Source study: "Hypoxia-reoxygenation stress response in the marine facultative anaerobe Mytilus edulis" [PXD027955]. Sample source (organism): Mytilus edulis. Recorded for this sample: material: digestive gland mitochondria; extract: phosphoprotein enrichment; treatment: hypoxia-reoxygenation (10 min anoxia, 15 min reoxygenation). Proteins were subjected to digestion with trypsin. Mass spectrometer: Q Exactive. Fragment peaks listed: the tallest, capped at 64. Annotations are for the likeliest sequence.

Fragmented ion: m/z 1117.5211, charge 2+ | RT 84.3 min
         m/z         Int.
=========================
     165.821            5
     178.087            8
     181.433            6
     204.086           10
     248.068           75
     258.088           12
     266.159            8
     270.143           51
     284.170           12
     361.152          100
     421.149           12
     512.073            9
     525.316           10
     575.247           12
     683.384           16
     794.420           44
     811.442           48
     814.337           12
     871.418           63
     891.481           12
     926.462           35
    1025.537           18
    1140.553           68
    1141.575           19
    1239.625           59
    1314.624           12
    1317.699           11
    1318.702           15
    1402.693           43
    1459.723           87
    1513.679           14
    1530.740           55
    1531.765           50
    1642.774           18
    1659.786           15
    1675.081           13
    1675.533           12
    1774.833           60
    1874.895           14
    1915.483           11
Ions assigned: 284.170 is y2; 525.316 is y4; 683.384 is y6; 811.442 is y7; 926.462 is y8; 1025.537 is y9; 1140.553 is y10; 1239.625 is y11; 1402.693 is y12; 1459.723 is y13; 1530.740 is y14; 1659.786 is y15; 1774.833 is y16; 248.068 is b2; 361.152 is b3; 575.247 is b5; 266.159 is y2-H2O; 794.420 is y7-NH3; 1642.774 is y15-NH3; 814.337 is b8-H2O
Match: SC[Carbamidomethyl]LVDEAGYVDVDQGTLQHK, 0.99
Formula: C94H148N26O35S
Mass error: -2.0 ppm
Matched intensity: 69%
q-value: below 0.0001
From protein: SQOR (MEDL_41489, A0A8S3T3V0)
Species: Mytilus edulis
Order not shown by the fragments: S1-C2, G15-T16, L17-Q18, H19-K20